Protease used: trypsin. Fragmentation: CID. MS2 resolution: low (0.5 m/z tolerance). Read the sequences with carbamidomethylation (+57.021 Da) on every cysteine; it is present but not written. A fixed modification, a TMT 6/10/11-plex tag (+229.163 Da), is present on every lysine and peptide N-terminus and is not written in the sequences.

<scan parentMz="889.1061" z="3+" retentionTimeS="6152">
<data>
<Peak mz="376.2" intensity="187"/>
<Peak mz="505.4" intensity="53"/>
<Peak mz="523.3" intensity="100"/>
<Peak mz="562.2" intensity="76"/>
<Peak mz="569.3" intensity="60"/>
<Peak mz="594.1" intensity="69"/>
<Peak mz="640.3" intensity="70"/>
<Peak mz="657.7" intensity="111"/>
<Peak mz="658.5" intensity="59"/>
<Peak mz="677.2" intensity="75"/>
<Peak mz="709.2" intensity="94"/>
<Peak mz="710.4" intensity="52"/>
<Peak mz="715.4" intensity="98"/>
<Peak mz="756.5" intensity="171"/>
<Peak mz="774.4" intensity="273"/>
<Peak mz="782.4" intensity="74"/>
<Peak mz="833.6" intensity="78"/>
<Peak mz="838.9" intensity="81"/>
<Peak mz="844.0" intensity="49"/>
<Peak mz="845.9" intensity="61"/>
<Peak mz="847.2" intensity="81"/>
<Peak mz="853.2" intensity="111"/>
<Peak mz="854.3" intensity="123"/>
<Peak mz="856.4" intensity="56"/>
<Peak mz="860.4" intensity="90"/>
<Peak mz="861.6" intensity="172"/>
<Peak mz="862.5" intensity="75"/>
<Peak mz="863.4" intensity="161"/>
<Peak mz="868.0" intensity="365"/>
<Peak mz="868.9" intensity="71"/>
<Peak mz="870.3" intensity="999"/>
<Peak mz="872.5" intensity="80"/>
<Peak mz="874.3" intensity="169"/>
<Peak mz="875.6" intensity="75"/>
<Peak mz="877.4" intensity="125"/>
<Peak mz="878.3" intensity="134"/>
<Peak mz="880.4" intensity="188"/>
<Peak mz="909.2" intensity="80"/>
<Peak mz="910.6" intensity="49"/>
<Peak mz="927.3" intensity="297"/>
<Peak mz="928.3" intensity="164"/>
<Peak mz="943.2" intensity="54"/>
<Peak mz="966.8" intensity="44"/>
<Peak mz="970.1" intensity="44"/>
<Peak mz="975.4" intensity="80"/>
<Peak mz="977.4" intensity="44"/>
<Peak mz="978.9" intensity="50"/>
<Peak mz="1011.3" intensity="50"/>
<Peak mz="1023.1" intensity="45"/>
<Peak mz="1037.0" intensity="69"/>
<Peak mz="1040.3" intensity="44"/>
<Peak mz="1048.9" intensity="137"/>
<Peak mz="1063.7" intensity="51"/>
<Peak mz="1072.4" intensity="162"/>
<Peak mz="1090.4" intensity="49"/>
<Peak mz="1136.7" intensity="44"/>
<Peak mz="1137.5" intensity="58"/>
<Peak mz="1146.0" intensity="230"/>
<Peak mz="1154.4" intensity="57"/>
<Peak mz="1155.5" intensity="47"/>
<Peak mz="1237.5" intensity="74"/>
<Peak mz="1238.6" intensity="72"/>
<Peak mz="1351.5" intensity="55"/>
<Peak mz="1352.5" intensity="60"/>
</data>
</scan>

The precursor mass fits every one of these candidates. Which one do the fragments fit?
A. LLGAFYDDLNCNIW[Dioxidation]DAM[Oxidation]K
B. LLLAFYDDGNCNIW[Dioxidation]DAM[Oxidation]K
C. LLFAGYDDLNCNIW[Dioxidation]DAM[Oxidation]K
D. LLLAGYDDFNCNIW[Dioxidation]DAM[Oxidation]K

Answer: D
In terms of matched b and y ions, the counts are 10 for A, 13 for B, 10 for C and 17 for D.

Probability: 90%
Peak identities: {"376.2": "y1 +K", "523.3": "y2 +M[Oxidation]", "594.1": "y3 +A", "709.2": "y4 +D", "927.3": "y5 +W[Dioxidation]", "1154.4": "y7 +NI", "657.7": "y8^2 +C", "845.9": "y11^2 +DFN", "1048.9": "y15^2", "569.3": "b3 +LLL", "640.3": "b4 +A", "860.4": "b6 +GY", "975.4": "b7 +D", "1090.4": "b8 +D", "1237.5": "b9 +F", "1351.5": "b10 +N", "756.5": "b11^2 +C", "870.3": "b13^2 +NI", "978.9": "b14^2 +W[Dioxidation]", "1146.0": "b17^2 +DAM[Oxidation]", "1137.5": "y7-17", "1072.4": "b8-18 or b16^2", "928.3": "y5 M+1", "1155.5": "y7 M+1", "1238.6": "b9 M+1"}